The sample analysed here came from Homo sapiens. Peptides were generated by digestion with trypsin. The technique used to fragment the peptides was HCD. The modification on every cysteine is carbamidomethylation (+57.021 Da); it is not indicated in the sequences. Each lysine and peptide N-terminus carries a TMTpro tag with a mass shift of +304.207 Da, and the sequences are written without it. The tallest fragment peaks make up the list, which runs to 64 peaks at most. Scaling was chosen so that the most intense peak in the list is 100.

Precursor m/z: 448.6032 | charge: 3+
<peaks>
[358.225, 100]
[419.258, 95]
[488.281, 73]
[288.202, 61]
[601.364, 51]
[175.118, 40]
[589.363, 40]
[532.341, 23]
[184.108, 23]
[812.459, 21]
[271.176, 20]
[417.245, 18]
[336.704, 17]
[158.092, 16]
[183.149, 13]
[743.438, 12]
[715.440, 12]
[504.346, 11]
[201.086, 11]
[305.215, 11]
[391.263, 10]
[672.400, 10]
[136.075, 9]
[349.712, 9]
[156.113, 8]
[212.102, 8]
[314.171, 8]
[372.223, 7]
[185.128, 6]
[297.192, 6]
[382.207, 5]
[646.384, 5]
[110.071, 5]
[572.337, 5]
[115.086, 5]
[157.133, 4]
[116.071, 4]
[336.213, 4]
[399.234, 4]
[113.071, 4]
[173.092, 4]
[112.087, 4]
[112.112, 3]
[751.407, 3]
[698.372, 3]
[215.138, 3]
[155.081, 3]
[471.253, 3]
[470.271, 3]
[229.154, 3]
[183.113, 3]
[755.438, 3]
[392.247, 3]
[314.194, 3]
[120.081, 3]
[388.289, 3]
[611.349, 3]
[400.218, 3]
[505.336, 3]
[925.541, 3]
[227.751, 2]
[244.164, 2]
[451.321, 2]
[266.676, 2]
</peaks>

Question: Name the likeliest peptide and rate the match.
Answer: NLGT(-18.01)ALAELR
Conf.: 0.90

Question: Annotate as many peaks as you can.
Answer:
112.087	Imm-R-NH3
155.081	int. T(-18.01)A
157.133	int. AL-CO
158.092	y1-NH3
173.092	int. AE-CO
175.118	y1
185.128	int. AL
201.086	int. AE
212.102	int. GT(-18.01)A
271.176	y2-NH3
288.202	y2
305.215	intact tag
314.171	int. LAE
336.704	y6(2+)
391.263	a1
399.234	y3-H2O
400.218	y3-NH3
417.245	y3
419.258	b1
470.271	y4-H2O
471.253	y4-NH3
488.281	y4
504.346	a2
532.341	b2
572.337	b3-NH3
589.363	b3
601.364	y5
672.400	b4
715.440	a5
743.438	b5
755.438	y7
812.459	y8
925.541	y9

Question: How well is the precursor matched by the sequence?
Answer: The calculated value is m/z 448.6037, and the resulting error is -1.2 ppm.

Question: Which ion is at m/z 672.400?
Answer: m/z 672.400 is b4: the first 4 residues (NLGT), charge 1+.

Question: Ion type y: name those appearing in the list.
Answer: y1, y2, y3, y4, y5, y6, y7, y8 and y9.

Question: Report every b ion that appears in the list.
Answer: b1, b2, b3, b4 and b5.